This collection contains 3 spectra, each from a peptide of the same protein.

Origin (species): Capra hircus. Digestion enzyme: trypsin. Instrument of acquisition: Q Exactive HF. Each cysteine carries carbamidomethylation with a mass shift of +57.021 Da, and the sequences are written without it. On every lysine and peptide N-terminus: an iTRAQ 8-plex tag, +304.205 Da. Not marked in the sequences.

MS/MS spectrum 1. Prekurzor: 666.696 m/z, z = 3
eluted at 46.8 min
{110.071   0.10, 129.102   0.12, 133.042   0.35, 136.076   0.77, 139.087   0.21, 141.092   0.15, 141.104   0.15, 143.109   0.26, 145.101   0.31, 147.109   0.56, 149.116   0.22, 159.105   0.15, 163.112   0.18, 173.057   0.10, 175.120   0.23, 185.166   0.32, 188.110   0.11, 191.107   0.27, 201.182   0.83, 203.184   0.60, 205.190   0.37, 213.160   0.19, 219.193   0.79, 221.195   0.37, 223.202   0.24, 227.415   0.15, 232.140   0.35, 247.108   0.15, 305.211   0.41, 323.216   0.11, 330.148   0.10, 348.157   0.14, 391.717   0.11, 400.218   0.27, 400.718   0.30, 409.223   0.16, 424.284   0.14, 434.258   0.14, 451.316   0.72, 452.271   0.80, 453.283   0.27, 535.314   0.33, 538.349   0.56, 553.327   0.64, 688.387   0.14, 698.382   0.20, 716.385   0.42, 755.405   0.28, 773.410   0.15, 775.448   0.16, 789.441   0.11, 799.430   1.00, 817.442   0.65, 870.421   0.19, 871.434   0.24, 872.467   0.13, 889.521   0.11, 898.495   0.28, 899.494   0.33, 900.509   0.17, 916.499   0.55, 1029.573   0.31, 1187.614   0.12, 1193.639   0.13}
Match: FTYTVLVDGCSK
Conf.: 99%
Peak labels:
{110.071   0.10 ?, 129.102   0.12 ?, 133.042   0.35 immonium C(cam), 136.076   0.77 immonium Y, 139.087   0.21 ?, 141.092   0.15 ?, 141.104   0.15 ?, 143.109   0.26 ?, 145.101   0.31 ?, 147.109   0.56 ?, 149.116   0.22 ?, 159.105   0.15 ?, 163.112   0.18 ?, 173.057   0.10 ?, 175.120   0.23 ?, 185.166   0.32 ?, 188.110   0.11 ?, 191.107   0.27 ?, 201.182   0.83 ?, 203.184   0.60 ?, 205.190   0.37 ?, 213.160   0.19 ?, 219.193   0.79 ?, 221.195   0.37 ?, 223.202   0.24 ?, 227.415   0.15 ?, 232.140   0.35 ?, 247.108   0.15 ?, 305.211   0.41 intact tag, 323.216   0.11 ?, 330.148   0.10 ?, 348.157   0.14 ?, 391.717   0.11 ?, 400.218   0.27 ?, 400.718   0.30 ?, 409.223   0.16 ?, 424.284   0.14 a1, 434.258   0.14 ?, 451.316   0.72 y1, 452.271   0.80 ?, 453.283   0.27 ?, 535.314   0.33 b2-18, 538.349   0.56 y2, 553.327   0.64 b2, 688.387   0.14 a3, 698.382   0.20 y3, 716.385   0.42 b3, 755.405   0.28 y4, 773.410   0.15 ?, 775.448   0.16 ?, 789.441   0.11 a4, 799.430   1.00 b4-18, 817.442   0.65 b4, 870.421   0.19 y5, 871.434   0.24 ?, 872.467   0.13 ?, 889.521   0.11 ?, 898.495   0.28 b5-18, 899.494   0.33 ?, 900.509   0.17 ?, 916.499   0.55 b5, 1029.573   0.31 b6, 1187.614   0.12 ?, 1193.639   0.13 ?}

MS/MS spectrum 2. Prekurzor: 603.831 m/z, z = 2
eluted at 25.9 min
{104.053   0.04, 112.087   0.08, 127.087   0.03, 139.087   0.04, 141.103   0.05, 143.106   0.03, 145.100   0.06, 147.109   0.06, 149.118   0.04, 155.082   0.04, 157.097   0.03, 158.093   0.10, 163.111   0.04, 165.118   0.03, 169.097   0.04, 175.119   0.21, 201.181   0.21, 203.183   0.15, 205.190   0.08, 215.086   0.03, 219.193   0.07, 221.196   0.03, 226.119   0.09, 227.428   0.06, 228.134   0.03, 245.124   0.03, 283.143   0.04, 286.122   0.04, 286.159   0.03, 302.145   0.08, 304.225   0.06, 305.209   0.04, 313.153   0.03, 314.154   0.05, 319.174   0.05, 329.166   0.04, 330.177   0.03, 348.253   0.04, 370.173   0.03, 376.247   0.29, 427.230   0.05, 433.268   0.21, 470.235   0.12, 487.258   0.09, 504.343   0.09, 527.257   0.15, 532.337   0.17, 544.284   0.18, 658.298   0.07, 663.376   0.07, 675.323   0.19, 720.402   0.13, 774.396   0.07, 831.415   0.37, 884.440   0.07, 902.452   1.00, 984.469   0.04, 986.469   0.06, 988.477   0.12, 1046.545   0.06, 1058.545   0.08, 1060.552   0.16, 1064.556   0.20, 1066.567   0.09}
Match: AGVMGPAGSR
Conf.: 99%
Peak labels:
{104.053   0.04 immonium M, 112.087   0.08 immonium R-17, 127.087   0.03 int(GP-28), 139.087   0.04 ?, 141.103   0.05 int(PA-28), 143.106   0.03 ?, 145.100   0.06 ?, 147.109   0.06 ?, 149.118   0.04 ?, 155.082   0.04 int(GP), 157.097   0.03 int(GV), 158.093   0.10 y1-17, 163.111   0.04 ?, 165.118   0.03 ?, 169.097   0.04 int(PA), 175.119   0.21 y1, 201.181   0.21 ?, 203.183   0.15 ?, 205.190   0.08 ?, 215.086   0.03 ?, 219.193   0.07 ?, 221.196   0.03 ?, 226.119   0.09 int(GPA), 227.428   0.06 ?, 228.134   0.03 ?, 245.124   0.03 y2-17, 283.143   0.04 ?, 286.122   0.04 int(MGP), 286.159   0.03 ?, 302.145   0.08 y3-17, 304.225   0.06 ?, 305.209   0.04 ?, 313.153   0.03 int(PAGS), 314.154   0.05 ?, 319.174   0.05 y3, 329.166   0.04 y7-18^2, 330.177   0.03 ?, 348.253   0.04 a1, 370.173   0.03 ?, 376.247   0.29 b1, 427.230   0.05 ?, 433.268   0.21 b2, 470.235   0.12 y5-17, 487.258   0.09 y5, 504.343   0.09 a3, 527.257   0.15 y6-17, 532.337   0.17 b3, 544.284   0.18 y6, 658.298   0.07 y7-17, 663.376   0.07 b4, 675.323   0.19 y7, 720.402   0.13 b5, 774.396   0.07 y8, 831.415   0.37 y9, 884.440   0.07 ?, 902.452   1.00 ?, 984.469   0.04 ?, 986.469   0.06 ?, 988.477   0.12 ?, 1046.545   0.06 ?, 1058.545   0.08 ?, 1060.552   0.16 ?, 1064.556   0.20 ?, 1066.567   0.09 ?}

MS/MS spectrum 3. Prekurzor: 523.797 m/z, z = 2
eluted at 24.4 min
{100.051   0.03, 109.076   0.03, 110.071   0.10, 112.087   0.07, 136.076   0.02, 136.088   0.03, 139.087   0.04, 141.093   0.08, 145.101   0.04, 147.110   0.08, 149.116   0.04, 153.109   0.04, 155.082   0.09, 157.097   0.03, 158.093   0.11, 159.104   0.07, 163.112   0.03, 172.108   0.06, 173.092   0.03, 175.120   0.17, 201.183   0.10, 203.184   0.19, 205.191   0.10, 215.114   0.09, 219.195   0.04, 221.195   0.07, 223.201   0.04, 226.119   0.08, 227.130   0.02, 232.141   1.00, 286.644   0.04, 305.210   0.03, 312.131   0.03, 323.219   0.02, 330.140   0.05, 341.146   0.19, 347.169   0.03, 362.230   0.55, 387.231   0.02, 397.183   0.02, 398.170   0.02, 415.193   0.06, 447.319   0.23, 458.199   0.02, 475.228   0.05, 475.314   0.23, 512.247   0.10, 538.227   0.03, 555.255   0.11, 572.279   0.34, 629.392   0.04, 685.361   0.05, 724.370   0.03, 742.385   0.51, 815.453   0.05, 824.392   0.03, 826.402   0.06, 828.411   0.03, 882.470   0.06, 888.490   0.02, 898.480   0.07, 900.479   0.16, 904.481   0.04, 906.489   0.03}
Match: GLPGADGR
Conf.: 99%
Peak labels:
{100.051   0.03 ?, 109.076   0.03 ?, 110.071   0.10 ?, 112.087   0.07 immonium R-17, 136.076   0.02 ?, 136.088   0.03 ?, 139.087   0.04 ?, 141.093   0.08 ?, 145.101   0.04 ?, 147.110   0.08 ?, 149.116   0.04 ?, 153.109   0.04 ?, 155.082   0.09 int(PG), 157.097   0.03 ?, 158.093   0.11 y1-17, 159.104   0.07 ?, 163.112   0.03 ?, 172.108   0.06 ?, 173.092   0.03 ?, 175.120   0.17 y1, 201.183   0.10 ?, 203.184   0.19 ?, 205.191   0.10 ?, 215.114   0.09 y2-17, 219.195   0.04 ?, 221.195   0.07 ?, 223.201   0.04 ?, 226.119   0.08 int(PGA), 227.130   0.02 ?, 232.141   1.00 y2, 286.644   0.04 y6^2, 305.210   0.03 intact tag, 312.131   0.03 ?, 323.219   0.02 ?, 330.140   0.05 y3-17, 341.146   0.19 int(PGAD), 347.169   0.03 y3, 362.230   0.55 b1, 387.231   0.02 ?, 397.183   0.02 ?, 398.170   0.02 int(PGADG), 415.193   0.06 ?, 447.319   0.23 a2, 458.199   0.02 y5-17, 475.228   0.05 y5, 475.314   0.23 b2, 512.247   0.10 ?, 538.227   0.03 ?, 555.255   0.11 y6-17, 572.279   0.34 y6, 629.392   0.04 b4, 685.361   0.05 y7, 724.370   0.03 ?, 742.385   0.51 ?, 815.453   0.05 b6, 824.392   0.03 ?, 826.402   0.06 ?, 828.411   0.03 ?, 882.470   0.06 ?, 888.490   0.02 ?, 898.480   0.07 ?, 900.479   0.16 ?, 904.481   0.04 ?, 906.489   0.03 ?}

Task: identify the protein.
Collagen type I alpha 2 chain (COL1A2, A0A452G3V6).

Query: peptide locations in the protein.
GLPGADGR (264-271), AGVMGPAGSR (272-281), FTYTVLVDGCSK (1070-1081).

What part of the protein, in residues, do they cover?
In residues: 30 of 1128, or 3%.